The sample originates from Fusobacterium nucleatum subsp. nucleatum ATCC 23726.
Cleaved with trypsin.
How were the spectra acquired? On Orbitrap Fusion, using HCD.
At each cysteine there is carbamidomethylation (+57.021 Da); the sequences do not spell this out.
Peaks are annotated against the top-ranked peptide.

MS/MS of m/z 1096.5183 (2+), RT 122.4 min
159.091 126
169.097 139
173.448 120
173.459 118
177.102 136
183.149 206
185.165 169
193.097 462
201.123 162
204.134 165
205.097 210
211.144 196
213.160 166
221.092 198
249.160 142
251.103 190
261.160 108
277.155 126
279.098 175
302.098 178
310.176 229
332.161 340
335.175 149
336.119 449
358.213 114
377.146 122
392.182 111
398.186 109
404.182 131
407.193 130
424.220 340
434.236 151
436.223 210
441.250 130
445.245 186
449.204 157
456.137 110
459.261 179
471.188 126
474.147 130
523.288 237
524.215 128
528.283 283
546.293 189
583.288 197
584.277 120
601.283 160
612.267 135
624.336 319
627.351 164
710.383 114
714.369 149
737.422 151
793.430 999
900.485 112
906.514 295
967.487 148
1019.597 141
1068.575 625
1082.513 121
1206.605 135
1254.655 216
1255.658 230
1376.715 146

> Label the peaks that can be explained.
y2 310.18; y3 424.22; y4 523.29; y5 624.34; y6 737.42; y7 900.49; y9 1068.58; y10 1254.66; b2 205.10; b5 524.22; y3-17 407.19; a2 177.10; internal-DGE 302.10; internal-PAY 332.16; internal-GFGD 377.15; internal-PAYL 445.25; internal-PAYLT 546.29; imm W 159.09; y10 iso1 1255.66

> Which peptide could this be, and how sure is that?
FGFGDGEDIWPAYLTVNYK [99%]

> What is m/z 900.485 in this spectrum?
mz=900.485; ion=y7; description=the last 7 residues (YLTVNYK), charge 1+

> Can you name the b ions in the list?
b2 and b5.

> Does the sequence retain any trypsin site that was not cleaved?
There are none.

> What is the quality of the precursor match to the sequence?
That is an error of -1.9 ppm, since the calculated m/z is 1096.5204.